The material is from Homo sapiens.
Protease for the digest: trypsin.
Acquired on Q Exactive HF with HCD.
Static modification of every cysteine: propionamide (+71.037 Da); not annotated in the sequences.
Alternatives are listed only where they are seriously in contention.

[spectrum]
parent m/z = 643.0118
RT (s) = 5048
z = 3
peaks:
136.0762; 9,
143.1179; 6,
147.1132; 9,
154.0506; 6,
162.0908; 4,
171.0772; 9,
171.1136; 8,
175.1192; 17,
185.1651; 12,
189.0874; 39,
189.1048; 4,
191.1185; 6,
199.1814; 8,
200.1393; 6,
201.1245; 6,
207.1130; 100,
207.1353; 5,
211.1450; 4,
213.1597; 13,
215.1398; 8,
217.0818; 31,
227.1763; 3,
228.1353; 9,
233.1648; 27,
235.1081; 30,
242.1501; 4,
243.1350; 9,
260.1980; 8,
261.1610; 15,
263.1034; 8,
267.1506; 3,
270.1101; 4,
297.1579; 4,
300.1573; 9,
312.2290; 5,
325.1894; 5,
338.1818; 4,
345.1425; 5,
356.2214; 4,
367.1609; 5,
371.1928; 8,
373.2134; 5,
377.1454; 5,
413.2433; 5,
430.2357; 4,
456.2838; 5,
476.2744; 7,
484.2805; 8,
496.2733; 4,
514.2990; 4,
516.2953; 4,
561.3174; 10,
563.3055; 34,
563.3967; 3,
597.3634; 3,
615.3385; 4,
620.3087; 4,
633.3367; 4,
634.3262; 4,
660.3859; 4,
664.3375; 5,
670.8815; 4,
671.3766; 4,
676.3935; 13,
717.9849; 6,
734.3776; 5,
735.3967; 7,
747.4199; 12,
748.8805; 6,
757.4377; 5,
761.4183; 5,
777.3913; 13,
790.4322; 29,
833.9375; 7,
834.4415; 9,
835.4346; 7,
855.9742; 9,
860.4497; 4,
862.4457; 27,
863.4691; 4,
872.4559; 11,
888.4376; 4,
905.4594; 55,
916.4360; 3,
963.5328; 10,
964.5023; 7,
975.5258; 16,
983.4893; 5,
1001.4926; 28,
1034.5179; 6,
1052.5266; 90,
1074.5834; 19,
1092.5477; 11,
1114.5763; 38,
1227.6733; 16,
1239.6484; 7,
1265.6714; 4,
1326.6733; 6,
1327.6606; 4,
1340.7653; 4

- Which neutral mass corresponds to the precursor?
  1926.014 Da; that is (m/z − 1.00728) times 3.

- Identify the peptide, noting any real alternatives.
  SEAGIELIIEDDIRPEK - 90%

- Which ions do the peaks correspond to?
  * 147.1132 = y(1)
* 189.0874 = a(2)
* 217.0818 = b(2)
* 270.1101 = b(3)-H2O
* 345.1425 = b(4)
* 373.2134 = y(3)
* 670.8815 = y(11)++
* 735.3967 = y(12)++
* 757.4377 = y(6)
* 855.9742 = y(15)++
* 872.4559 = y(7)
* 983.4893 = y(8)-H2O
* 1001.4926 = y(8)
* 1114.5763 = y(9)
* 1227.6733 = y(10)
* 1340.7653 = y(11)

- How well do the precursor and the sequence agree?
  The error is +9.8 ppm, given a calculated m/z of 643.0055.

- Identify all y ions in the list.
  y1, y3, y6, y7, y8, y9, y10, y11, y12 and y15.

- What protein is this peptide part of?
  Myb-related protein B (MYBL2, P10244), residues 551 to 567.

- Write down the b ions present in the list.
  b2 and b4.